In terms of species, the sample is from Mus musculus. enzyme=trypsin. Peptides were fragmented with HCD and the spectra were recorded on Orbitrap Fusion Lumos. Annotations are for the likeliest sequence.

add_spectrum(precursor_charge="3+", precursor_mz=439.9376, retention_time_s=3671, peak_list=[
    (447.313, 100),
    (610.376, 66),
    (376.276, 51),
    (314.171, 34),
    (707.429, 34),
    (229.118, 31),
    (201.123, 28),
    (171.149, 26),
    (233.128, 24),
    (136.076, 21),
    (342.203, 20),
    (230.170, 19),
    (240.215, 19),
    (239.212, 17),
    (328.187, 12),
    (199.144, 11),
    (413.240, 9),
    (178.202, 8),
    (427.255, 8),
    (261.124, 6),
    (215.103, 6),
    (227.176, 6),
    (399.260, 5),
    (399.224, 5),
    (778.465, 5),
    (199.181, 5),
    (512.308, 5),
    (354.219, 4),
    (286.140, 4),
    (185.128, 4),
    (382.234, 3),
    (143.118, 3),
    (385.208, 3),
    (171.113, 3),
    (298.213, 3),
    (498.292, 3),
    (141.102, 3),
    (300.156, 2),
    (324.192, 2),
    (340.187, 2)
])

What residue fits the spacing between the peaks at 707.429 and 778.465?
Peak-to-peak difference 71.036; matches alanine (A), residue mass 71.037.

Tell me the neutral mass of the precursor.
It is 1316.791 Da, since (m/z − 1.00728) × 3 gives that value.

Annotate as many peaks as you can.
y1 +K(+229.16) 376.276, y2 +A 447.313, y3 +Y 610.376, y4 +P 707.429, y4^2+ 354.219, y5 +A 778.465, b2 +VV 199.144, b3 +D 314.171, b4 +L 427.255, a2 171.149, a4 399.260, int(LA) 185.128, int(LL-CO) 199.181, int(DL-CO) 201.123, int(VD) 215.103, int(LL) 227.176, int(DL) 229.118, int(PY-CO) 233.128, int(PY) 261.124, int(LLA) 298.213, int(VDL) 328.187, int(DLL) 342.203, int(DLLA) 413.240, immonium Y 136.076, intact tag 230.170

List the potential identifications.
{"VVDLLAPYAK(+229.16)": "99%"}

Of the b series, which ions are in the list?
b2, b3 and b4.

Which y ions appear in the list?
y1, y2, y3, y4 and y5.

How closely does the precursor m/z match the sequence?
Since the calculated m/z is 439.9375, the error works out to +0.2 ppm.